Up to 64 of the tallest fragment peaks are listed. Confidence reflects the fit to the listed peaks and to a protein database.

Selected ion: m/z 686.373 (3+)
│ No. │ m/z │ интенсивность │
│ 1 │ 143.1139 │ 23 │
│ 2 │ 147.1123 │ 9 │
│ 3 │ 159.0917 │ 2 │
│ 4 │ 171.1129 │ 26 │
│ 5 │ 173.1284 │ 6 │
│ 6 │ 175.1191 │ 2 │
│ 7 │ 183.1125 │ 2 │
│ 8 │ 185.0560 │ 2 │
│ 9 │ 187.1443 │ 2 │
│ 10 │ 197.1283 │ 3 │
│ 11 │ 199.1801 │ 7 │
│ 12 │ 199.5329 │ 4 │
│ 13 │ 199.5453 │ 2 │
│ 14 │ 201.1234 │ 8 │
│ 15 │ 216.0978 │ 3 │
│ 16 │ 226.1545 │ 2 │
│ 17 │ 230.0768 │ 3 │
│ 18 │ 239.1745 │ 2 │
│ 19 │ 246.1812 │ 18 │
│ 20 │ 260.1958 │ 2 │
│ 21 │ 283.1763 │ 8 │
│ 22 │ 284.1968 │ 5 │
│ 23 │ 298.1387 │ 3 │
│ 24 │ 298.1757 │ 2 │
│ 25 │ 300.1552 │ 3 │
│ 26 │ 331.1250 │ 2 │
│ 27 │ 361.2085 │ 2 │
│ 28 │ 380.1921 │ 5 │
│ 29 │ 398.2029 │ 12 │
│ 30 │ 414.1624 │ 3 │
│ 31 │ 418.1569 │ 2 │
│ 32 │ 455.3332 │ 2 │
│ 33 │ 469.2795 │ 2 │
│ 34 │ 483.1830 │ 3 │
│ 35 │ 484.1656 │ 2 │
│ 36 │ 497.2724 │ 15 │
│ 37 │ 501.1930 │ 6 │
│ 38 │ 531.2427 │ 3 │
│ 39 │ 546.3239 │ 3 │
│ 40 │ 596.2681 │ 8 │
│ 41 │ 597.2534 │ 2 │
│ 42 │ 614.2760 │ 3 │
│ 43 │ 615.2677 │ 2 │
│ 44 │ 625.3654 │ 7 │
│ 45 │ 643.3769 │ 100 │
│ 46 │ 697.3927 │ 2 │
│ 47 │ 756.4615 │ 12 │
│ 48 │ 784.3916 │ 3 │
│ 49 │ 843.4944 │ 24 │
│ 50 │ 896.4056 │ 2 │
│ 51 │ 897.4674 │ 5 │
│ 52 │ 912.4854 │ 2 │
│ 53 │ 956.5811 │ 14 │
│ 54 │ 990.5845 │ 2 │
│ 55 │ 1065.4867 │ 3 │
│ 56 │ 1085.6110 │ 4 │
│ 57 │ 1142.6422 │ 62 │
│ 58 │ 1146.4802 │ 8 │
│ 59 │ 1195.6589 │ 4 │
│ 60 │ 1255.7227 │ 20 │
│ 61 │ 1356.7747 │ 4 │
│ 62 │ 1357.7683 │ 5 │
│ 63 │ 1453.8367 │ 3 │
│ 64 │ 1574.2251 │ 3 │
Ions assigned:
- y(1), 147.11
- b(2), 171.11
- internal LS-28, 173.13
- internal LS-18, 183.11
- internal LS, 201.12
- internal NT, 216.10
- internal DN, 230.08
- y(2), 246.18
- internal PGK, 283.18
- b(3), 284.20
- internal SLP, 298.18
- internal LGE, 300.16
- internal DNT, 331.13
- y(3), 361.21
- internal PGKD, 398.20
- internal SDNT, 418.16
- internal PGKDV, 497.27
- y(5), 546.32
- y(6)-18, 625.37
- y(6), 643.38
- y(7), 756.46
- y(8), 843.49
- b(9)-18, 897.47
- y(9), 956.58
- y(10), 1085.61
- y(11), 1142.64
- y(12), 1255.72
- y(13), 1356.77
- y(13) isotope, 1357.77
What it could be:
1. GILSDNTTLGELSLPGKDVK, probability 99%
Chemical formula: C89H153N23O32
Theoretical neutral mass: 2056.1052 Da
Explained intensity: 75%
Measured neutral mass: 2056.097 Da
Stretches of unproven order: G1-I2, S4-T7, G16-K17

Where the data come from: Sample source (organism): Schistosoma mansoni. The sample: material: esophageal fragment; time: adult, 45 days after mouse infection. The enzyme used for digestion was trypsin.